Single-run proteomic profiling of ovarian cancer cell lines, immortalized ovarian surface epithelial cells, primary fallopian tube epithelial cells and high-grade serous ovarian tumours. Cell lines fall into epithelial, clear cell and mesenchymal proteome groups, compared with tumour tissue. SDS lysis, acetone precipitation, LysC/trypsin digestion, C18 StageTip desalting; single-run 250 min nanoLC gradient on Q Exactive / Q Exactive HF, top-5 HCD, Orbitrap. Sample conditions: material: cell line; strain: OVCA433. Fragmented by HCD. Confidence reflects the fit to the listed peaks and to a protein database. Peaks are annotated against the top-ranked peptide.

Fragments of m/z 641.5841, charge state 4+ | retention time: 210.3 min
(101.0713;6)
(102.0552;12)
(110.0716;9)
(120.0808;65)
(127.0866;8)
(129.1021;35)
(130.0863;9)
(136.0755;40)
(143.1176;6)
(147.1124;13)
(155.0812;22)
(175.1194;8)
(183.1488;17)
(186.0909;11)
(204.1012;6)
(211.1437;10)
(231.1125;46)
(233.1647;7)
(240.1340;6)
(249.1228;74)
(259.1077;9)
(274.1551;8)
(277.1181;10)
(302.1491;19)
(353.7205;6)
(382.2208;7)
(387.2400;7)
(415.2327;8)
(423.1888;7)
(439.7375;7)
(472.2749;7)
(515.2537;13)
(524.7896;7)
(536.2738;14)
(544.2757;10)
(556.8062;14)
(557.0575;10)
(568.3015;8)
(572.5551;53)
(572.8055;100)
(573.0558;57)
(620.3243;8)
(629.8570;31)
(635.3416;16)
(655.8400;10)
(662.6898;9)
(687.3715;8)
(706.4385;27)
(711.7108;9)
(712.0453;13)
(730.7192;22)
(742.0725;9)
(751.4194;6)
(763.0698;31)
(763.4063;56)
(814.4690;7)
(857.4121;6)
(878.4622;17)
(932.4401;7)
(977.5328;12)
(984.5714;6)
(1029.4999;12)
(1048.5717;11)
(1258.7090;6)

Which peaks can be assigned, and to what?
635.3416 is y5; 382.2208 is y6++; 878.4622 is y7; 439.7375 is y7++; 977.5328 is y8; 1048.5717 is y9; 524.7896 is y9++; 1258.7090 is y11; 629.8570 is y11++; 687.3715 is y12++; 751.4194 is y13++; 662.6898 is y17+++; 711.7108 is y18+++; 730.7192 is y19+++; 763.0698 is y20+++; 572.5551 is y20++++; 277.1181 is b2; 814.4690 is y7-CH4SO; 984.5714 is y9-CH4SO; 259.1077 is b2-H2O; 102.0552 is a1; 249.1228 is a2; 302.1491 is internal FPG; 415.2327 is internal PGFL; 544.2757 is internal PGFLE; 101.0713 is Imm-Q; 120.0808 is Imm-F; 572.8055 is y20++++ 13C; 573.0558 is y20++++ 13C2; 712.0453 is y18+++ 13C; 763.4063 is y20+++ 13C

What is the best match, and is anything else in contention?
EFPGFLENQKDPLAVDKIM[+15.9949]KDL 99%